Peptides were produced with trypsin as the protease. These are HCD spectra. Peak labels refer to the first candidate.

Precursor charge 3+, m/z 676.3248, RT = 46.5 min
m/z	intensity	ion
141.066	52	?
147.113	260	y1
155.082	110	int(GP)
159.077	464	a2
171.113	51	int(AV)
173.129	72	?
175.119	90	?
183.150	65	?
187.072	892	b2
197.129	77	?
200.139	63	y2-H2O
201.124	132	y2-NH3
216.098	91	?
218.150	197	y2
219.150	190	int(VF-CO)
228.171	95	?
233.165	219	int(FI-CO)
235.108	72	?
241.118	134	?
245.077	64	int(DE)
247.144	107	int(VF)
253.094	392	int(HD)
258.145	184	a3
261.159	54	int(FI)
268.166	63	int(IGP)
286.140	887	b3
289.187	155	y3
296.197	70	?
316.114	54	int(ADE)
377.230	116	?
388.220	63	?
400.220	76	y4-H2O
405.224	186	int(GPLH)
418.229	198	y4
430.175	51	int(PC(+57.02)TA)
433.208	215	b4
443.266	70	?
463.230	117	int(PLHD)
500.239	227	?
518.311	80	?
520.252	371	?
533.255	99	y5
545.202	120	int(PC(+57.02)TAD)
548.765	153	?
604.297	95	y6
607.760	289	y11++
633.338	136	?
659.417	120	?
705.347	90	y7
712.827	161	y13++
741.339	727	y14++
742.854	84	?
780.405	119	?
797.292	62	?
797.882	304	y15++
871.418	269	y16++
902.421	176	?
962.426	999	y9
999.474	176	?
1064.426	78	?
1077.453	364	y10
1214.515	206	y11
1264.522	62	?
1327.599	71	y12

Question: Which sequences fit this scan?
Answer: DAVFIGPLHDPC(+57.02)TADEAAK
ID confidence: 99%

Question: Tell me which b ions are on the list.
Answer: b2, b3 and b4.

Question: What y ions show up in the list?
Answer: y1, y2, y3, y4, y5, y6, y7, y9, y10, y11, y12, y13, y14, y15 and y16.